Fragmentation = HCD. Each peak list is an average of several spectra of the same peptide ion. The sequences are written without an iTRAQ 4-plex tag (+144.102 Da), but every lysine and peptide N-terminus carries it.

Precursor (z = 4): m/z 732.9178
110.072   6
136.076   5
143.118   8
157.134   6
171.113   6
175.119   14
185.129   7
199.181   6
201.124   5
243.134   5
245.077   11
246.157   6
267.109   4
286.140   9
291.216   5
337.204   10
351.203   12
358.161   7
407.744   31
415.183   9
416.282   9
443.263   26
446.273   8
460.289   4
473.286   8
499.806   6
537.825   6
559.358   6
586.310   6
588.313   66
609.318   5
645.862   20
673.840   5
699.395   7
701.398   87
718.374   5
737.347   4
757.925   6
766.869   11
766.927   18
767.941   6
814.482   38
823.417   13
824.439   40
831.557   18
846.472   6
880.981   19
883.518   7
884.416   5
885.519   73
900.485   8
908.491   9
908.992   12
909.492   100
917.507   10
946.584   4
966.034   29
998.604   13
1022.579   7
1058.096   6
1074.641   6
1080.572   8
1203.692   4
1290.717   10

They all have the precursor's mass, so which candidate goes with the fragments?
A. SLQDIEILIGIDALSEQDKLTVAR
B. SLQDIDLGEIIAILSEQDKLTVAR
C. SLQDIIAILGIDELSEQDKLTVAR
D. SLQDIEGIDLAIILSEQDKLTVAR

SLQDIIAILGIDELSEQDKLTVAR, option C. Compare the matched b and y ions: 15 for A, 15 for B, 25 for C and 15 for D.

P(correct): 99%
Marked peaks: 143.118 int LG-CO | 157.134 int IA-CO | 171.113 int LG | 175.119 y1+ | 185.129 int IA | 201.124 int LS | 243.134 int EL | 245.077 int DE | 246.157 y2+ | 286.140 int GID | 358.161 int IDE | 415.183 int GIDE | 416.282 y6++ | 446.273 y4+ | 473.286 b3+ | 537.825 y8++ | 559.358 y5+ | 588.313 b4+ | 645.862 y10++ | 701.398 b5+ | 757.925 y12-H2O++ | 766.927 y12++ | 814.482 b6+ | 824.439 y13++ | 831.557 y6+ | 880.981 y14++ | 885.519 b7+ | 900.485 y15-H2O++ | 909.492 y15++ | 946.584 y7+ | 966.034 y16++ | 998.604 b8+ | 1022.579 y17++ | 1058.096 y18++ | 1074.641 y8+ | 1203.692 y9+ | 1290.717 y10+